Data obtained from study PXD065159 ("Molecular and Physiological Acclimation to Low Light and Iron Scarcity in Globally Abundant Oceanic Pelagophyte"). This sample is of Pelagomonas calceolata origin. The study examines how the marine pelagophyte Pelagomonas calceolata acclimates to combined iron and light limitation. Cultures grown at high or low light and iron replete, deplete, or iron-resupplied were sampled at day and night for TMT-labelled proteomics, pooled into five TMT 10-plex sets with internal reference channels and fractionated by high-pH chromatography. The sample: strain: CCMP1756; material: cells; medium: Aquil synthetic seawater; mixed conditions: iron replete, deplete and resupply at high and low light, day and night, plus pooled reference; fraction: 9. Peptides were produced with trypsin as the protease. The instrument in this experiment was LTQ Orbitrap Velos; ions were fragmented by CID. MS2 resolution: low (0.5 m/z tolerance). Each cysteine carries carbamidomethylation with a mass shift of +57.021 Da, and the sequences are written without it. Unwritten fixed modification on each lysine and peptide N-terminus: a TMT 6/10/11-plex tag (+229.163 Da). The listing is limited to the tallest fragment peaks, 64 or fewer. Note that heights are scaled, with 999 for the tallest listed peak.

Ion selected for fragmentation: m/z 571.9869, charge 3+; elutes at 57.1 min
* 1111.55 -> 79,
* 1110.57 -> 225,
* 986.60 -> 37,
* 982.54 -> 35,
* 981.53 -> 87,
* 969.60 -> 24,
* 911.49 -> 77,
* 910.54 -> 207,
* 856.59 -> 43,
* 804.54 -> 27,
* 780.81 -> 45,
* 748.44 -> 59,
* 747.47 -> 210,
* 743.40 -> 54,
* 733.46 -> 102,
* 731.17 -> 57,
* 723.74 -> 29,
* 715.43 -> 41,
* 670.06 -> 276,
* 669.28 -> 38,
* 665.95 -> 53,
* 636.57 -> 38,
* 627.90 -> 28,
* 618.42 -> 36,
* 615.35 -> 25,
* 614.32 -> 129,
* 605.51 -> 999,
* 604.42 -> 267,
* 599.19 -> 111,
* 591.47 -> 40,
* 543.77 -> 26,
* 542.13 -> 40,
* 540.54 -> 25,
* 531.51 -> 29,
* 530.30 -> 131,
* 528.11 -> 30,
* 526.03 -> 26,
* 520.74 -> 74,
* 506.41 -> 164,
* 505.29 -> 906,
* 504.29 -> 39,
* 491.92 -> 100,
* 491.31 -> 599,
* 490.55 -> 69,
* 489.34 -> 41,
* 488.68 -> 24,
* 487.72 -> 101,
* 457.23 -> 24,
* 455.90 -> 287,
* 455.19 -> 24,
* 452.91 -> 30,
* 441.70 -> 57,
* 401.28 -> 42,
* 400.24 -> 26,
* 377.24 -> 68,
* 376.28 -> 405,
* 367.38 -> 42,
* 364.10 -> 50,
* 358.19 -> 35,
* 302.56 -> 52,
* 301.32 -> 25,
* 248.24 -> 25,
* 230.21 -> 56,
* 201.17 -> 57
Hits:
#1 LFQEYAEVEK, 99%
Molecular formula: C74[13C]8H126N14[15N]2O23
Precursor error: -0.1 ppm
Cleavages seen: 7 of 9
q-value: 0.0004
From protein: Photosystem II lipoprotein Psb27 (PCAL00307_LOCUS5419, A0A7S3ZPN6)
Precursor neutral mass: 1712.939 Da
Peak annotations: [(376.28, "y1 +K"), (505.29, "y2 +E"), (604.42, "y3 +V"), (733.46, "y4 +E"), (804.54, "y5 +A"), (618.42, "b3 +LFQ"), (747.47, "b4 +E"), (910.54, "b5 +Y"), (455.90, "b5++"), (981.53, "b6 +A"), (491.31, "b6++"), (1110.57, "b7 +E"), (605.51, "b8++ +V"), (670.06, "b9++ +E"), (715.43, "y4-H2O"), (377.24, "y1 13C"), (506.41, "y2 13C"), (748.44, "b4 13C"), (911.49, "b5 13C"), (982.54, "b6 13C"), (1111.55, "b7 13C")]